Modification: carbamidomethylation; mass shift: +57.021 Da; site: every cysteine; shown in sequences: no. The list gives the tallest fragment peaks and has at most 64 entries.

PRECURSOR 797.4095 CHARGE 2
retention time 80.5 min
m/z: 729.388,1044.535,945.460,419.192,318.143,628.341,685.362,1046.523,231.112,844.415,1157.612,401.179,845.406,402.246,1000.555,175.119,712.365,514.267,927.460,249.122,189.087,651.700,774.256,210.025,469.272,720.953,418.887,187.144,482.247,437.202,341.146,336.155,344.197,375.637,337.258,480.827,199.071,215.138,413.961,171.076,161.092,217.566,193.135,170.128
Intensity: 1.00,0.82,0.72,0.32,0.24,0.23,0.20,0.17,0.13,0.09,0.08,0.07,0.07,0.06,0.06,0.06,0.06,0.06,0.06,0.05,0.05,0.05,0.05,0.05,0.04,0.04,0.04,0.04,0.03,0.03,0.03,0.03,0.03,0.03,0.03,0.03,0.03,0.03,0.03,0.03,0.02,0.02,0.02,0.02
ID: TSFTIVTDTPENLR (99%)
Calculated mass: 1592.8046 Da
Precursor error: -0.1 ppm
Intensity explained: 79%
Cleavages seen: 10 of 13
Neutral mass: 1592.804 Da
Order not shown by the fragments: T1-S2, P10-E11, N12-L13
Explained peaks: 161.092 [a(2)], 171.076 [b(2)-18], 175.119 [y(1)], 187.144 [int. TI-28], 189.087 [b(2)], 215.138 [int. TI], 231.112 [int. FT-18], 249.122 [int. FT], 318.143 [b(3)-18], 336.155 [b(3)], 341.146 [int. PEN], 402.246 [y(3)], 419.192 [b(4)-18], 437.202 [b(4)], 514.267 [y(4)-17], 628.341 [y(5)], 712.365 [y(6)-17], 729.388 [y(6)], 844.415 [y(7)], 927.460 [y(8)-18], 945.460 [y(8)], 1044.535 [y(9)], 1157.612 [y(10)]

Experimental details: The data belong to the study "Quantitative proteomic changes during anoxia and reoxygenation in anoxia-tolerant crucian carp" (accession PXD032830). Conditions of this sample: organism: Carassius carassius. Proteolytic enzyme: trypsin. Measured on Q Exactive.